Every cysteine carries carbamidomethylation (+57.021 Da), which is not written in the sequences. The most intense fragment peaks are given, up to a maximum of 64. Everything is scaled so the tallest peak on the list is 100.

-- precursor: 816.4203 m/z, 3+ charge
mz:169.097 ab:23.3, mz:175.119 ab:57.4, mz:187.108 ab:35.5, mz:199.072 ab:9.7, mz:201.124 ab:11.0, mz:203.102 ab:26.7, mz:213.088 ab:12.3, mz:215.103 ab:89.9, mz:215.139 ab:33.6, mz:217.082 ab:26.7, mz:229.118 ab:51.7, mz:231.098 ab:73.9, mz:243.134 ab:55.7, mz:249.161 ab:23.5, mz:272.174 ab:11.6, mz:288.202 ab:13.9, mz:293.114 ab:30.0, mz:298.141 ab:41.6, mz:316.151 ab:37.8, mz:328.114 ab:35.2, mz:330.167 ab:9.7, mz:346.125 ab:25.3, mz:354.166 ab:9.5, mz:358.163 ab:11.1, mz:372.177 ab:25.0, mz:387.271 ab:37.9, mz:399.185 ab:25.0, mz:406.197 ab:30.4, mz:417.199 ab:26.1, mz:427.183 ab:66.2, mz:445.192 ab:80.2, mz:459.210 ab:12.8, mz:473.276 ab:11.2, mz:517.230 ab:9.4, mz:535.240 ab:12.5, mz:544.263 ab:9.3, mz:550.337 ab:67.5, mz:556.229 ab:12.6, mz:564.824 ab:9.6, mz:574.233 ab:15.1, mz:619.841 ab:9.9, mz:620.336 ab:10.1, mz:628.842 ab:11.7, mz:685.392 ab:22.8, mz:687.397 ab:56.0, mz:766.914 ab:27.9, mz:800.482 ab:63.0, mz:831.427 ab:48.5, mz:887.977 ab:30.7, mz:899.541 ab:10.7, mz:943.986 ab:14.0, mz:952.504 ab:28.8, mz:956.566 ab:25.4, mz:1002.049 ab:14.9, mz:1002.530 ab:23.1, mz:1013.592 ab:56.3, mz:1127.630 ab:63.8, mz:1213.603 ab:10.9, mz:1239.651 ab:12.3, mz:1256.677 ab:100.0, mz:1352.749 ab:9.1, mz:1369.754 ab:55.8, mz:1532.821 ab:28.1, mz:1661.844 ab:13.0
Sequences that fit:
- VDTEVEIEYLENGGVLHYVLR, 99%
Error: +0.4 ppm | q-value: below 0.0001 | Source protein: Aconitate hydratase (Pden_4301, A1BA21) | Organism: Paracoccus denitrificans | Residues whose order the peaks leave open: V1-D2
Fragment annotation: 175.12: y1; 187.11: a2; 199.07: DT-H2O internal; 201.12: EV-CO internal; 203.10: TE-CO internal; 213.09: TE-H2O internal; 215.10: b2; 215.14: EI-CO internal; 217.08: DT internal; 229.12: EV internal; 231.10: TE internal; 243.13: EI internal; 288.20: y2; 293.11: EY internal; 298.14: b3-H2O; 316.15: b3; 328.11: DTE-H2O internal; 330.17: TEV internal; 346.13: DTE internal; 354.17: EIE-H2O internal; 358.16: EVE internal; 372.18: EIE internal; 387.27: y3; 406.20: IEY internal; 417.20: a4; 427.18: b4-H2O; 445.19: b4; 459.21: TEVE internal; 535.24: EIEY internal; 544.26: b5; 550.34: y4; 619.84: y11-H2O(2+); 620.34: y11-NH3(2+); 628.84: y11(2+); 685.39: y12(2+); 687.40: y5; 766.91: y13(2+); 800.48: y6; 831.43: y14(2+); 887.98: y15(2+); 899.54: y7; 943.99: y16-NH3(2+); 952.50: y16(2+); 956.57: y8; 1002.05: y17(2+); 1013.59: y9; 1127.63: y10; 1239.65: y11-NH3; 1256.68: y11; 1352.75: y12-NH3; 1369.75: y12; 1532.82: y13; 1661.84: y14

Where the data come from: The sample derives from Paracoccus denitrificans PD1222. Conditions of this sample: strain: PD1222; material: cells; time: mid-exponential phase; extract: SDS lysate, tryptic peptides (SP3). Proteolysis was carried out with trypsin. Spectra were acquired on Q Exactive.